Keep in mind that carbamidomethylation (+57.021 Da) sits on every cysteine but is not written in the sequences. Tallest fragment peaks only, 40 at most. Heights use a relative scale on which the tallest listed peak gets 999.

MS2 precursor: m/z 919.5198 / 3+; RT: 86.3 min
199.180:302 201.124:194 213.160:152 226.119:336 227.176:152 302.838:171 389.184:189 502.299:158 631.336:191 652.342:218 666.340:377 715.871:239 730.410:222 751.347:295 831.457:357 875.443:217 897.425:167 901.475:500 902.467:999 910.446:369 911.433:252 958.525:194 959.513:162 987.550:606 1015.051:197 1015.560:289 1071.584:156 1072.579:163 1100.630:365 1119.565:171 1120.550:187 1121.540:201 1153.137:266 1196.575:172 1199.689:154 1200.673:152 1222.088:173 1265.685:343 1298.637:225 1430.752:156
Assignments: 502.299 is y5; 631.336 is y6 +E; 730.410 is y7 +V; 831.457 is y8 +T; 987.550 is y10 +GV; 1100.630 is y11 +I; 1199.689 is y12 +V; 1015.051 is y19++; 1071.584 is y20++ +I; 1153.137 is y21++ +Y; 1265.685 is y23++ +PQ; 227.176 is b2 +IL; 199.180 is a2; 389.184 is internal-PQY; 1015.560 is y19++ 13C
Top hit: ILPQYIFNSRDPIVIGVTVEAGQVK
ID confidence: 90%
Runners-up: none
Chemical formula: C127H206N32O36
Monoisotopic mass: 2755.5273 Da
Mass error: +3.7 ppm
Cleavages seen: 11 of 24
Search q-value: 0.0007
From protein: Eukaryotic translation initiation factor 5B (Eif5b, Q05D44)
Observed mass: 2755.538 Da

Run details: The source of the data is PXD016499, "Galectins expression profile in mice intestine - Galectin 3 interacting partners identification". Taxon: Mus musculus. The sample: strain: C57BL/6; material: jejunum enterocytes. Cleavage enzyme: trypsin. The experiment used HCD for fragmentation.